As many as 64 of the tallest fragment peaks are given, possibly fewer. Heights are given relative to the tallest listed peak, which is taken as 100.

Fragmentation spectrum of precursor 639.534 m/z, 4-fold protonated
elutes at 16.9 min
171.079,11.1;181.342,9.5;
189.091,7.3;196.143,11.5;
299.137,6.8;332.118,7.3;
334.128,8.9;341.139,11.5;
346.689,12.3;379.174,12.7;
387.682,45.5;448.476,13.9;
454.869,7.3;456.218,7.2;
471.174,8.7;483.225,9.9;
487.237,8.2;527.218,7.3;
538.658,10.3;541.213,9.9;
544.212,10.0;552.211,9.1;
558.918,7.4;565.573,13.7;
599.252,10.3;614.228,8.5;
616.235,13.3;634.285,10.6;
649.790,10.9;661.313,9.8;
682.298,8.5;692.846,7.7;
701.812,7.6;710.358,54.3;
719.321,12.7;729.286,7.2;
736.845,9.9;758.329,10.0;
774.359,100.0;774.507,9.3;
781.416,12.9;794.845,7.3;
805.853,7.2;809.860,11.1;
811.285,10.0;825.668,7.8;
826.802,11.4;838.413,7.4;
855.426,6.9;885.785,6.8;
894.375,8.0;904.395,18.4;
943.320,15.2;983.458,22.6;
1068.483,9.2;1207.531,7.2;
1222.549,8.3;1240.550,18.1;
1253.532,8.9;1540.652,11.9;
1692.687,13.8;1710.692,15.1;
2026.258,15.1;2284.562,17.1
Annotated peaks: [(299.137, "internal P[+15.9949]GQ"), (379.174, "y_7-17^2"), (387.682, "y_7^2"), (483.225, "b_11-18^2"), (661.313, "y_6"), (701.812, "y_14^2"), (710.358, "y_7-64"), (774.359, "y_7"), (983.458, "b_11"), (1222.549, "b_14-18"), (1240.550, "b_14"), (1692.687, "b_19-18"), (1710.692, "b_19")]
Proposed sequence: GDTGPAGP[+15.9949]KGEP[+15.9949]GSP[+15.9949]GENGAP[+15.9949]GQM[+15.9949]GPR
Match confidence: 10%
Competing matches: GDTGP[+15.9949]AGPKGEP[+15.9949]GSP[+15.9949]GENGAP[+15.9949]GQM[+15.9949]GPR, probability 10%; GDTGPAGP[+15.9949]KGEP[+15.9949]GSP[+15.9949]GENGAP[+15.9949]GQMGP[+15.9949]R, probability 5%; GDTGP[+15.9949]AGPKGEP[+15.9949]GSP[+15.9949]GENGAP[+15.9949]GQMGP[+15.9949]R, probability 5%; other, probability 70%
These differ only in where the modification sits.

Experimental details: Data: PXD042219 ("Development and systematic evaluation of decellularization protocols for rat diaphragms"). Origin (species): Rattus norvegicus. About 5 mg decellularized diaphragm tissue was homogenized and lyophilized, then digested by filter-aided sample preparation (FASP). Nano-LC (UltiMate 3000) coupled to an ESI-QTOF Impact II mass spectrometer. The enzyme used for digestion was trypsin. Spectrometer: impact II.